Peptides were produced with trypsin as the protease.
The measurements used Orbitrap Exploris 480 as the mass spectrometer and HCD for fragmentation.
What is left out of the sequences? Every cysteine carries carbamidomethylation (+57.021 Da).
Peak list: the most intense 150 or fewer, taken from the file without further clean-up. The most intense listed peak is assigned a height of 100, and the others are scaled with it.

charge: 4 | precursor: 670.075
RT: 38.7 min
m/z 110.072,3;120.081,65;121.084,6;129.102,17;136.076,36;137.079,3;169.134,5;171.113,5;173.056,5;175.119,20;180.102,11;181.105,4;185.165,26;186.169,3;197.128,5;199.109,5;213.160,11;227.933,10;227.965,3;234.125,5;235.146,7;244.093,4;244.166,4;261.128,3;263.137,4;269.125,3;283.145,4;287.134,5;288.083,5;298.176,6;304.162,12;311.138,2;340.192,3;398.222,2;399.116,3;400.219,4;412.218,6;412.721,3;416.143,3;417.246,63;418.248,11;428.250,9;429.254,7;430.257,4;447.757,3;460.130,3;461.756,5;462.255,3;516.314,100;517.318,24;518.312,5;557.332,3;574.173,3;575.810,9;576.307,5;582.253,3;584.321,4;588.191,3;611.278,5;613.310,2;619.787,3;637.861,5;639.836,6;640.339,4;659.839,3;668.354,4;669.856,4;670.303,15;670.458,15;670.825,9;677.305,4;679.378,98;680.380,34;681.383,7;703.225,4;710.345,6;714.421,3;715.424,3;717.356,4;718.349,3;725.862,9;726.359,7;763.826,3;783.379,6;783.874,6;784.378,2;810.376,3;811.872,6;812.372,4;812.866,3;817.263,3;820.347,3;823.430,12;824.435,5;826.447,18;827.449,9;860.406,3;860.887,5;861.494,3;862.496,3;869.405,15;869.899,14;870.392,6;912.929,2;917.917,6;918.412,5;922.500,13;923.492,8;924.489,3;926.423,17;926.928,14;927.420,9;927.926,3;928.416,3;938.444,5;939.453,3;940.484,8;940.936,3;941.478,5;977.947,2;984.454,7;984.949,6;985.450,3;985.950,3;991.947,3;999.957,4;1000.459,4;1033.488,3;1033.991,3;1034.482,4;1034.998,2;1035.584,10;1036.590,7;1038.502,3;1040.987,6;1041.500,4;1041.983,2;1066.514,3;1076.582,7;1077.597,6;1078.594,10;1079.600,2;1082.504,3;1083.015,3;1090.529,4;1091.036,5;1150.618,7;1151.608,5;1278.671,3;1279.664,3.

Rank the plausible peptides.
1. IVKTDEHVIDQGDDGDNFYVIER: 0.99

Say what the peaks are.
516.314 -> y4, 679.378 -> y5, 120.081 -> imm. F, 417.246 -> y3, 136.076 -> imm. Y, 680.380 -> y5 iso1, 185.165 -> a2, 517.318 -> y4 iso1, 175.119 -> y1, 826.447 -> y6, 926.423 -> b17(2+), 869.405 -> b16(2+), 869.899 -> b16(2+) iso1, 926.928 -> b17(2+) iso1, 922.500 -> b8, 823.430 -> b7, 304.162 -> y2, 418.248 -> y3 iso1, 213.160 -> b2, 1035.584 -> b9, 575.810 -> b10(2+), 725.862 -> b13(2+), 827.449 -> y6 iso1, 940.484 -> y7, 681.383 -> y5 iso2, 1150.618 -> b10, 726.359 -> b13(2+) iso1, 1036.590 -> b9 iso1, 639.836 -> b11(2+), 412.218 -> b7(2+), 783.379 -> b14(2+), 783.874 -> b14(2+) iso1, 121.084 -> imm. F iso1, 917.917 -> b17-NH3(2+), 287.134 -> y2-NH3, 824.435 -> b7 iso1, 173.056 -> GD internal, 918.412 -> b17-NH3(2+) iso1, 576.307 -> b10(2+) iso1, 288.083 -> GDD internal, 860.887 -> b16-NH3(2+), 461.756 -> b8(2+), 668.354 -> b12(2+), 1000.459 -> b18(2+) iso1, 400.219 -> y3-NH3, 717.356 -> b13-NH3(2+), 283.145 -> FY-CO internal, 244.093 -> DQ internal, 999.957 -> b18(2+), 640.339 -> b11(2+) iso1, 659.839 -> b12-NH3(2+), 462.255 -> b8(2+) iso1, 557.332 -> b5, 416.143 -> DQGD internal, 412.721 -> b7(2+) iso1, 1278.671 -> b11, 1279.664 -> b11 iso1, 137.079 -> imm. Y iso1, 340.192 -> y5(2+), 186.169 -> a2 iso1, 110.072 -> imm. H, 784.378 -> b14(2+) iso2, 311.138 -> FY internal

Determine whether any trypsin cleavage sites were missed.
Total missed: 1 (after K3).